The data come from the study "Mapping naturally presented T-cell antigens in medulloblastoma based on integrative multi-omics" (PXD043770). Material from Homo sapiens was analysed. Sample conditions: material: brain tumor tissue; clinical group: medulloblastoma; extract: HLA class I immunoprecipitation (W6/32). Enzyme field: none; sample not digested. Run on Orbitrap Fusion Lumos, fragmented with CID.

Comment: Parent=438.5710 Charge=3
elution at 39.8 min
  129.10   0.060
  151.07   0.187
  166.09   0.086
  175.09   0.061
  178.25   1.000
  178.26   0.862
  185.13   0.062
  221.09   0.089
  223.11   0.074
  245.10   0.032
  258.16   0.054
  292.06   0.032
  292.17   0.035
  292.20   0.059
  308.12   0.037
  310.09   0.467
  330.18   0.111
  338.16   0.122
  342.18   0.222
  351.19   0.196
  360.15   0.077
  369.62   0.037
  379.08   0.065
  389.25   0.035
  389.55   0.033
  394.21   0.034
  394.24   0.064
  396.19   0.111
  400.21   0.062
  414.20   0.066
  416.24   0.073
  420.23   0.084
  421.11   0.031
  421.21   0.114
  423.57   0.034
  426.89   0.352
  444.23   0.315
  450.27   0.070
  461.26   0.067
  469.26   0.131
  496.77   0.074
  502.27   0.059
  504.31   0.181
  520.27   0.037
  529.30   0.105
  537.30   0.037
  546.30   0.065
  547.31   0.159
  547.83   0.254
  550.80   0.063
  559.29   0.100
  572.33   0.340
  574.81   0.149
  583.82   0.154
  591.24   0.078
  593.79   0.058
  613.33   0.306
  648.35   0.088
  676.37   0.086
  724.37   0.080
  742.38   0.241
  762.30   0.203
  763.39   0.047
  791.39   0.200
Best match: RTWKEYKVGF 99%
Molecular formula: C63H92N16O15
Calculated mass: 1312.6928 Da
Precursor error: -1.2 ppm
Bonds covered: 8 of 9
From protein: Angiopoietin-2 (ANGPT2, O15123)
Residues: 337-346
Protein's organism: Homo sapiens
Labelled peaks: 166.09 (y1); 223.11 (y2); 258.16 (b2); 342.18 (b5-H2O 2+); 351.19 (b5 2+); 416.24 (a3); 421.21 (int KEY); 444.23 (b3); 450.27 (y4); 496.77 (b7 2+); 520.27 (int EYKV); 537.30 (b8-H2O 2+); 546.30 (b8 2+); 572.33 (b4); 574.81 (b9 2+); 613.33 (y5); 724.37 (y6-H2O); 742.38 (y6)